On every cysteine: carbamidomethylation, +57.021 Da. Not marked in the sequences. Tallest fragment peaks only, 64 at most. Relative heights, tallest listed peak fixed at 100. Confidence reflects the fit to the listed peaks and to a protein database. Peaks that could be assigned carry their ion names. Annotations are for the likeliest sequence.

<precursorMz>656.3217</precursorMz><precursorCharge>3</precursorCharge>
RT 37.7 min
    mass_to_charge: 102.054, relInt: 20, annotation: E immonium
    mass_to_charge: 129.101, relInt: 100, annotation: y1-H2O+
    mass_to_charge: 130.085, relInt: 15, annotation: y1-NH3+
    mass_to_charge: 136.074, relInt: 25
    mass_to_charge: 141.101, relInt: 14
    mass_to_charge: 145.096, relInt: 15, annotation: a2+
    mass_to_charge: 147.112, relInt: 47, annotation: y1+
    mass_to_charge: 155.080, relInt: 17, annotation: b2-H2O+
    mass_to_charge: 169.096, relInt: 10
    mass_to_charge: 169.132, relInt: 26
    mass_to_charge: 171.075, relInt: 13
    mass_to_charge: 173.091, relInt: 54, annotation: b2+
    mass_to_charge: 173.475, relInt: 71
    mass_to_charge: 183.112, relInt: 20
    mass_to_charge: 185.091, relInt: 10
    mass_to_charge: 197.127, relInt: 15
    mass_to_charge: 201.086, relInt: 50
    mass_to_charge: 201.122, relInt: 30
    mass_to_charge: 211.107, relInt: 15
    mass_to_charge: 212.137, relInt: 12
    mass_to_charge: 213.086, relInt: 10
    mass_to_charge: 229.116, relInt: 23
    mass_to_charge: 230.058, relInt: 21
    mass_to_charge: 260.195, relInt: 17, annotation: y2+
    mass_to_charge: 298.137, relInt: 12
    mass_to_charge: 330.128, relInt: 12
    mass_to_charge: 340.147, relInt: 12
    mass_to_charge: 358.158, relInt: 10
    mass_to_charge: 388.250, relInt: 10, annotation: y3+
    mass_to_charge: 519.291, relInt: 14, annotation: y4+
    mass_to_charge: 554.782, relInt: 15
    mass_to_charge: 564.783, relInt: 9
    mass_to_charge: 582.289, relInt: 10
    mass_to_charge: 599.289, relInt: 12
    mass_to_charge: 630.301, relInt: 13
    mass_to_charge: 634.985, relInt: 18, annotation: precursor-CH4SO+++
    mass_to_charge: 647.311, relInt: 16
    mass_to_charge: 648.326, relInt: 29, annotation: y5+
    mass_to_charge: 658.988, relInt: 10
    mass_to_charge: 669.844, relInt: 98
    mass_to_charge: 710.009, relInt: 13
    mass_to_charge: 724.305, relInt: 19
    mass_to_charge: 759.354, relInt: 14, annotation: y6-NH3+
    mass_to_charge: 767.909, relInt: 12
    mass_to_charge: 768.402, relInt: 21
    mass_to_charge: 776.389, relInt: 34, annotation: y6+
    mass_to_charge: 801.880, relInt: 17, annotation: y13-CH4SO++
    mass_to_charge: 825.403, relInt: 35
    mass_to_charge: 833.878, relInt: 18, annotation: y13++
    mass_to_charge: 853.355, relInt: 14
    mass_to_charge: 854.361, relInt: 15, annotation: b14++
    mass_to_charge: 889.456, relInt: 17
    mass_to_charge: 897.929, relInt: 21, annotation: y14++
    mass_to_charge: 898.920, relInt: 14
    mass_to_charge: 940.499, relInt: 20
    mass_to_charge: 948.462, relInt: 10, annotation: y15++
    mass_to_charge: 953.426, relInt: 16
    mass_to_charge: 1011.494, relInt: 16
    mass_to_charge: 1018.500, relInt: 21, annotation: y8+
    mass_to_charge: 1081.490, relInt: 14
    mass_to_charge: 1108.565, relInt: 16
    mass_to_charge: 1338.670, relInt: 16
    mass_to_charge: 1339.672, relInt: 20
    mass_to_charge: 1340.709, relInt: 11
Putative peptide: ATKDEEKM[Oxidation]EIQEMQLK
Chance of being right: 99%
PTMs: oxidation on M8
Molecular formula: C81H139N21O31S2
Precursor mass error: +2.3 ppm
Share of listed intensity explained: 37%
Backbone bonds with an ion: 10 of 15
Source protein: Gamma-secretase subunit APH-1 (ROHU_010430, A0A498LY90)

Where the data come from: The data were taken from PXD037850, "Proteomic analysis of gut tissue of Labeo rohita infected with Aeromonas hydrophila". The sample analysed here came from Labeo rohita. Enzyme: trypsin. The peptide ions were fragmented by HCD; the mass spectrometer was Orbitrap Fusion.